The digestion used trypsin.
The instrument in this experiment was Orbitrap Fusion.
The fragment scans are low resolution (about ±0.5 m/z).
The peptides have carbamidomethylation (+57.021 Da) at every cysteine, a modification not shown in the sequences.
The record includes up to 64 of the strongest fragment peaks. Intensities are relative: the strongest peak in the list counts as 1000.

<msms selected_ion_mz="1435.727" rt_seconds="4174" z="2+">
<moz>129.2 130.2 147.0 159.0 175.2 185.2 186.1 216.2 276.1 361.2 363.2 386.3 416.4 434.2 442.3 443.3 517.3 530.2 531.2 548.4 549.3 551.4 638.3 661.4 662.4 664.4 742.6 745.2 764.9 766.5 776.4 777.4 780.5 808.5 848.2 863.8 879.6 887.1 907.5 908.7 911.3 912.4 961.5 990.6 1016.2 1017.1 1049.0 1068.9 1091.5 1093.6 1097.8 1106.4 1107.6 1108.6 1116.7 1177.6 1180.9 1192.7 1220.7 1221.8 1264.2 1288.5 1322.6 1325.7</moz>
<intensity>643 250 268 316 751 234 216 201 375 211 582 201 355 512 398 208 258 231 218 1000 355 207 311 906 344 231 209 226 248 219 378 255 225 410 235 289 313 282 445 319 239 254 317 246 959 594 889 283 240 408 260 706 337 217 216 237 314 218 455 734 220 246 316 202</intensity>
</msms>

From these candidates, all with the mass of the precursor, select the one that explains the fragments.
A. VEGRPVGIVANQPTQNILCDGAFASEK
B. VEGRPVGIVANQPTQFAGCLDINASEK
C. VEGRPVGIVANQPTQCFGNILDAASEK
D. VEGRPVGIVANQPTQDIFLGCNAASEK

Answer: B, VEGRPVGIVANQPTQFAGCLDINASEK. For the b and y ions, the match counts are 13 for A, 18 for B, 12 for C and 12 for D.

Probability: 99%
What each peak is: [(548.4, "y5+"), (661.4, "y6+"), (1106.4, "y10+"), (129.2, "y1-H2O+"), (363.2, "y3+"), (434.2, "y4+"), (1220.7, "b12+"), (907.5, "b9+"), (808.5, "b8+"), (442.3, "b4+"), (776.4, "y7+"), (276.1, "y2+"), (549.3, "y5+ isotope"), (662.4, "y6+ isotope"), (908.7, "b9+ isotope"), (961.5, "b10-NH3+"), (879.6, "a9+"), (638.3, "b6+"), (147.0, "y1+"), (1177.6, "y11+"), (530.2, "y5-H2O+"), (780.5, "a8+"), (1192.7, "a12+")]